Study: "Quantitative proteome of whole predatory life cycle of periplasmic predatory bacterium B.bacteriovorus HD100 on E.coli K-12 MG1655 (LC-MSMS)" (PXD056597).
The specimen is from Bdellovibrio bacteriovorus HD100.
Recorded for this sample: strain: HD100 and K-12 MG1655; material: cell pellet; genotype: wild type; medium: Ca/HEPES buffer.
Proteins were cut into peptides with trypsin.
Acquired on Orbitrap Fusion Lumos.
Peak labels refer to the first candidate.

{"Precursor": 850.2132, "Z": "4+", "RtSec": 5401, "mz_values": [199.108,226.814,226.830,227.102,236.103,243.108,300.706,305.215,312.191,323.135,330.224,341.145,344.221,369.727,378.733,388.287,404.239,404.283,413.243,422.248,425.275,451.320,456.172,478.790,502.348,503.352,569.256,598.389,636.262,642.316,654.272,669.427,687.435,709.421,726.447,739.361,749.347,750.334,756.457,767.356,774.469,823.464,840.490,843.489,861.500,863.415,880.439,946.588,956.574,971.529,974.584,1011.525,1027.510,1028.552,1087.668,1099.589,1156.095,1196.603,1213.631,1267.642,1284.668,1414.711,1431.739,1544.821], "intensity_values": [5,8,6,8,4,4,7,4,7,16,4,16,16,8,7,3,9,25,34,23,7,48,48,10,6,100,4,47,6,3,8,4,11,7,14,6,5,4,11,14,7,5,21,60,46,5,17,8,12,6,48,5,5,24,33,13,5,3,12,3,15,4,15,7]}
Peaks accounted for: 451.320 y1+ | 598.389 y2+ | 726.447 y3+ | 840.490 y4+ | 971.529 y5+ | 1028.552 y6+ | 1099.589 y7+ | 1213.631 y8+ | 1284.668 y9+ | 1431.739 y10+ | 1544.821 y11+ | 1156.095 y18++ | 404.283 b1+ | 503.352 b2+ | 687.435 b4+ | 774.469 b5+ | 861.500 b6+ | 974.584 b7+ | 1087.668 b8+ | 709.421 y3-NH3+ | 823.464 y4-NH3+ | 1011.525 y6-NH3+ | 1196.603 y8-NH3+ | 1267.642 y9-NH3+ | 1414.711 y10-NH3+ | 669.427 b4-H2O+ | 756.457 b5-H2O+ | 843.489 b6-H2O+ | 956.574 b7-H2O+ | 946.588 a7+ | 199.108 int. PT | 227.102 int. PE | 243.108 int. NQ | 312.191 int. PTL | 323.135 int. PEN-H2O | 341.145 int. PEN | 425.275 int. PTLL | 456.172 int. PEND | 654.272 int. PENDPT | 305.215 whole tag
Peptide: [+304.2071]-VVPSSSLIPENDPTLLFANAGMNQFK[+304.2071]
Match probability: 0.99
Close rivals: n/a
Formula: C141[13C]14H247N33[15N]4O45S
Monoisotopic mass: 3396.8249 Da
Intensity explained: 78%
Bond coverage: 18 of 25
Organism: Bdellovibrio bacteriovorus
Precursor neutral mass: 3396.824 Da
Residues whose order the peaks leave open: P3-S4, P9-L15